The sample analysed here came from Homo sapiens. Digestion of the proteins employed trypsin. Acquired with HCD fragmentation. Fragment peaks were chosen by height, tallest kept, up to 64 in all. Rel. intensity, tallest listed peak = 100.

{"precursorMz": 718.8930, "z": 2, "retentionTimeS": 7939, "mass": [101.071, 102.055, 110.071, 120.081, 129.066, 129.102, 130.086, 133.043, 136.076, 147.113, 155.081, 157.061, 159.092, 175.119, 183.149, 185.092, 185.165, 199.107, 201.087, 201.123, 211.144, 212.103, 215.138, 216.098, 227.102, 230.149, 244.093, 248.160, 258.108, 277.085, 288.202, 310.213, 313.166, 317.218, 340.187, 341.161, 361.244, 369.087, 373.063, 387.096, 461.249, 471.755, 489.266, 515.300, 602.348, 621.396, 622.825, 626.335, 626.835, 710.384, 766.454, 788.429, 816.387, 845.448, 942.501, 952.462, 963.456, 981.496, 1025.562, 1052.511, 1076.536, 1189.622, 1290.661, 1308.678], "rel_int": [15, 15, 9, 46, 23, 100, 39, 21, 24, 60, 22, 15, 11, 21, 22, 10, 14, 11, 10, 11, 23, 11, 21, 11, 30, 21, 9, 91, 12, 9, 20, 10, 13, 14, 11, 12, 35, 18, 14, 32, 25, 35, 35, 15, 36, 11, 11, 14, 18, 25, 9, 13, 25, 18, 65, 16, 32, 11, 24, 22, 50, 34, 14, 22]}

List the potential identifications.
KGPEFQEFLLTK [firm]

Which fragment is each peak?
129.102: y1-18 | 248.160: y2 | 147.113: y1 | 1076.536: b9 | 120.081: imm(F) | 130.086: y1-17 | 361.244: y3 | 1189.622: b10 | 963.456: b8 | 816.387: b7 | 710.384: prec-17^2+ | 1025.562: y8 | 1308.678: y11 | 230.149: y2-18 | 626.835: y10^2+ 13C | 101.071: imm(Q) | 102.055: imm(E) | 1290.661: b11 | 626.335: y10^2+ | 621.396: y5

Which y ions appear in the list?
y1, y2, y3, y5, y8, y10 and y11.

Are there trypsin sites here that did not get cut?
1 altogether: after K1.

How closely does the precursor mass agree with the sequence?
Calculated m/z 718.8928 implies an error of +0.2 ppm.